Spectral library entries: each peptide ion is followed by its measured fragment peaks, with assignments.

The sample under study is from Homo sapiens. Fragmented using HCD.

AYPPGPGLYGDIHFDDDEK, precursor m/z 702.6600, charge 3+
110.072   24 = H immonium
129.103   16 = y1-H2O
136.076   52 = Y immonium
147.113   19 = y1
207.114   117 = a2
235.109   72 = b2
258.146   56 = y2-H2O
276.156   125 = y2
332.162   20 = b3
391.183   17 = y3
453.187   30 = y7^2
506.210   11 = y4
509.729   124 = y8^2
552.779   33
590.053   15
592.270   23 = y16^3
618.332   114
618.956   10
621.239   17 = y5
624.622   999 = y17^3
694.858   17
741.339   13
741.843   14
743.300   10
759.861   14
768.306   49 = y6
798.855   144
810.867   16 = y14^2
811.365   17 = y14^2 isotope
839.374   19 = y15^2
854.407   104
863.373   25
887.904   117 = y16^2
905.364   12 = y7
936.430   149 = y17^2
938.486   29
967.492   21
1037.557   13
How sure: 99%

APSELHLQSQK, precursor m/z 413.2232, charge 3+
110.072   214 = H immonium
120.081   522
129.103   301 = y1-H2O
130.087   118 = y1-NH3
141.103   247 = a2
147.113   175 = y1
157.098   81 = internal-PS-CO
169.098   124 = b2
175.120   84
185.092   84 = internal-PS
217.082   142 = internal-SE
251.151   115 = internal-LH
268.646   91
282.643   119
314.135   104 = internal-PSE
362.205   173 = y3
370.707   211 = y6^2
389.545   999 = y10^3
403.215   100
427.254   204 = y7^2
458.242   83
467.227   101 = internal-SELH
473.239   116 = y4-NH3
478.762   88
479.258   162
490.264   163 = y4
526.778   76 = y9-NH3^2
527.274   102
535.287   831 = y9^2
540.276   81
564.279   138 = internal-PSELH
580.312   91
583.814   306 = y10^2
603.348   344 = y5
618.358   117
708.366   95
740.406   252 = y6
747.402   170
846.469   94
853.490   116 = y7
How sure: 99%

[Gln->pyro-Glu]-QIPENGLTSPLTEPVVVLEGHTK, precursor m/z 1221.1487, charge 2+
341.146   237 = internal-PEN
398.166   188 = internal-PENG
442.241   126 = y4
466.231   109
483.256   205
511.251   173 = internal-PENGL
571.285   78 = y5
577.260   123
594.287   170 = a6
595.274   81
612.299   164 = internal-PENGLT
622.283   577 = b6
623.278   96
681.319   85
684.365   203 = y6
735.367   111 = b7
783.436   195 = y7
793.363   148
794.365   192
818.407   75 = b8-H2O
819.395   68 = b8-NH3
846.450   90
882.504   113 = y8
905.428   113 = b9-H2O
1078.624   552 = y10
1100.585   101 = y21-NH3^2
1109.090   352 = y21^2
1202.624   99
1207.651   223
1212.133   97
1308.718   177 = y12
1331.668   93
1402.695   267
1500.832   75 = y14-H2O
1515.798   124
1516.767   75
1518.848   999 = y14
1605.886   477 = y15
1706.933   408 = y16
1781.809   92
How sure: 99%

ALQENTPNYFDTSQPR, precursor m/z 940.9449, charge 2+
157.134   84 = a2
185.129   82 = b2
241.082   42
242.151   24 = internal-LQ
258.109   120 = internal-QE
272.172   241 = y2
294.952   65
313.187   147 = b3
327.130   45
354.142   46 = internal-QEN-H2O
372.151   41 = internal-QEN
400.230   64 = y3
442.232   89 = b4
456.173   59
473.199   24 = internal-QENT
487.263   62 = y4
509.201   39
556.274   42 = b5
588.311   205 = y5
612.788   51 = y10^2
639.311   49 = b6-H2O
640.296   84 = b6-NH3
657.322   124 = b6
703.339   155 = y6
831.363   60
839.874   67 = y14-H2O^2
850.407   205 = y7
931.922   40
932.437   55 = precursor-NH3^2
932.923   47
1013.472   62 = y8
1127.521   61 = y9
1224.568   999 = y10
1308.609   35
1325.607   170 = y11
1422.641   53 = y12-NH3
1423.620   41
1439.654   147 = y12
1551.702   37
1568.725   86
How sure: 99%

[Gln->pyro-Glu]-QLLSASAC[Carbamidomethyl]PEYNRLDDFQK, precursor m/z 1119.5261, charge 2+
258.144   132 = y2-NH3
275.170   109 = y2
338.207   284 = b3
407.229   437 = b4-H2O
422.241   377 = y3
425.238   357 = b4
478.266   584 = b5-H2O
496.280   199 = b5
537.265   228 = y4
565.299   286 = b6-H2O
583.306   189 = b6
636.336   273 = b7-H2O
674.340   110
679.305   158
712.842   148 = y11^2
792.861   194 = y12^2
793.352   185
871.890   250 = y14^2
950.924   200 = y16^2
979.992   559
1003.450   112
1110.506   224 = precursor-H2O^2
1111.015   339 = precursor-NH3^2
1155.499   112
1156.501   120
1198.590   186 = y9
1278.581   113
1406.660   117 = y11-H2O
1407.646   211 = y11-NH3
1424.681   999 = y11
1584.713   372 = y12
1655.740   251 = y13
1662.748   150
1664.740   127
1690.876   105
1701.800   291 = b15
1742.783   207 = y14
1816.807   504 = b16
1963.863   160 = b17
2091.945   152 = b18
How sure: 99%